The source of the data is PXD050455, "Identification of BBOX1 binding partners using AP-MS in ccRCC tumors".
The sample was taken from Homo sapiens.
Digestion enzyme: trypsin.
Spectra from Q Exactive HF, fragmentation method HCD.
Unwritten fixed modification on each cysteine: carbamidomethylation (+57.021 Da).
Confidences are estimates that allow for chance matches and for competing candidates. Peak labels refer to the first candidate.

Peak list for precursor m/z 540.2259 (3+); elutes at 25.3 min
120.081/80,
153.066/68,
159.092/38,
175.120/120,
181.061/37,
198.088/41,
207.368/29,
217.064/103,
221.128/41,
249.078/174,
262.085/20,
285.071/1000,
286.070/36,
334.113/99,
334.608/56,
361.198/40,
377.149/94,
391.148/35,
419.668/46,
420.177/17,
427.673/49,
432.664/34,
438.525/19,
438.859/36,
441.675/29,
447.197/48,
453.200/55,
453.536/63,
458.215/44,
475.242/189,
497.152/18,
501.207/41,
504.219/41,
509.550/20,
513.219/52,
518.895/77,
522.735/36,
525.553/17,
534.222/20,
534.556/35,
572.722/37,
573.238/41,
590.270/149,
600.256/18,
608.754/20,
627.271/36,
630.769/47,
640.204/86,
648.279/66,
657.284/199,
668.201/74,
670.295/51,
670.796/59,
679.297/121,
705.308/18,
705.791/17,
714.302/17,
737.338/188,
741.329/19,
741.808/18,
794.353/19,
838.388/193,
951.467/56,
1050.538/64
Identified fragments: {"y_1": 175.120, "y_2": 361.198, "y_3": 475.242, "y_4": 590.270, "y_5": 737.338, "y_6": 838.388, "y_7": 951.467, "y_8": 1050.538, "y_10(2+)": 630.769, "y_11(2+)": 679.297, "y_11(3+)": 453.200, "b_2": 262.085, "b_6": 668.201, "y_3-NH3": 458.215, "y_4-NH3": 573.238, "y_11-H2O(2+)": 670.295, "b_2-CH4SO": 198.088, "a_6": 640.204, "parent-CH4SO(3+)": 518.895, "parent-H2O(3+)": 534.222, "parent-NH3(3+)": 534.556, "internal-FDN": 377.149, "imm F": 120.081, "imm W": 159.092, "y_11(3+) isotope": 453.536, "y_11-H2O(2+) isotope": 670.796}
Peptide matches:
1. M(ox)NPGDVITFDNWR plus a calcium ion in place of two protons (+37.947 Da), site not determined (0.90)
Organism: Homo sapiens | Neutral mass: 1617.656 Da